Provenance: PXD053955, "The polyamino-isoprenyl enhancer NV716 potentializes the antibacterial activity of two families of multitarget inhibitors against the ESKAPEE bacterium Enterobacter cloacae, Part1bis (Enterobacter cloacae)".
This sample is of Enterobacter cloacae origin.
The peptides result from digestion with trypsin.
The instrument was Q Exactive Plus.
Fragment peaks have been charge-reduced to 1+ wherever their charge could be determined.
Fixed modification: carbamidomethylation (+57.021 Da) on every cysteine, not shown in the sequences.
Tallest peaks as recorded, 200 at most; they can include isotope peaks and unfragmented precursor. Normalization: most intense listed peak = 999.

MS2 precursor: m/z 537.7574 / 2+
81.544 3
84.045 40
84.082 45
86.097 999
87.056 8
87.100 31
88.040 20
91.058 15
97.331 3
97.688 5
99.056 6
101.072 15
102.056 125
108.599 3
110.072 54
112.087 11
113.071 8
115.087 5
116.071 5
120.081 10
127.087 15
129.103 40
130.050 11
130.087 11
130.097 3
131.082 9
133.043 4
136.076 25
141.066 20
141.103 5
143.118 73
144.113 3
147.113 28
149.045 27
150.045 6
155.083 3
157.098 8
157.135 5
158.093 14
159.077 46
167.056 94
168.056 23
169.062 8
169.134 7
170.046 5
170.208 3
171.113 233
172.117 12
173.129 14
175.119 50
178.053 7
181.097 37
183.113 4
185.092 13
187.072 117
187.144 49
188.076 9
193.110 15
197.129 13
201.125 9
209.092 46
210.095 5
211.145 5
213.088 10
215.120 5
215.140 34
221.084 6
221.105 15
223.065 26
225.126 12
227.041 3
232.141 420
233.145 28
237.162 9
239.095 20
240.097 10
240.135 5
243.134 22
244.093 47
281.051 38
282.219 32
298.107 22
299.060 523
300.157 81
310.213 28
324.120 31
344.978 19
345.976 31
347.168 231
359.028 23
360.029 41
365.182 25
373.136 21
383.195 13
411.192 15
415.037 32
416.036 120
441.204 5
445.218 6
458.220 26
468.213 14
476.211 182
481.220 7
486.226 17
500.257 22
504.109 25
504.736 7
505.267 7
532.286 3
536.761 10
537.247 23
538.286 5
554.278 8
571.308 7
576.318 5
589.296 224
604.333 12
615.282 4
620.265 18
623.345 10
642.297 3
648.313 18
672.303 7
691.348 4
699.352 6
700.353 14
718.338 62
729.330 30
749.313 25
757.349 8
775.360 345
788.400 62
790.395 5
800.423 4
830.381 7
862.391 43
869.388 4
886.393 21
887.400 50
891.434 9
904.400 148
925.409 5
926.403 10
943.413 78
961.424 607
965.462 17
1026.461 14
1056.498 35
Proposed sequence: IGEGELEN(+0.98)GR (99%)
Calculated monoisotopic mass: 1073.4989 Da; Matched intensity: 64%; Protein match: Aminopeptidase N (pepN, A0A7H8UIF1); Species: Enterobacter cloacae; Precursor neutral mass: 1073.500 Da
Peak assignments: 84.05 immonium E-H2O, 86.10 immonium L/I, 87.10 immonium L/I M+1, 102.06 immonium E, 112.09 immonium R-NH3, 143.12 a2, 158.09 y1-NH3, 159.08 int. GE-CO, 169.06 int. GE-H2O, 171.11 b2, 172.12 b2 M+1, 175.12 y1, 187.07 int. GE, 188.08 int. GE M+1, 215.14 int. EL-CO, 225.13 int. EL-H2O, 232.14 y2, 233.15 y2 M+1, 243.13 int. EL, 244.09 int. GEG, 300.16 b3, 347.17 y3, 373.14 int. GEGE, 468.21 b5-H2O, 476.21 y4, 481.22 y9 2+, 589.30 y5, 718.34 y6, 757.35 y7-H2O, 775.36 y7, 886.39 y8-H2O, 904.40 y8, 943.41 y9-H2O, 961.42 y9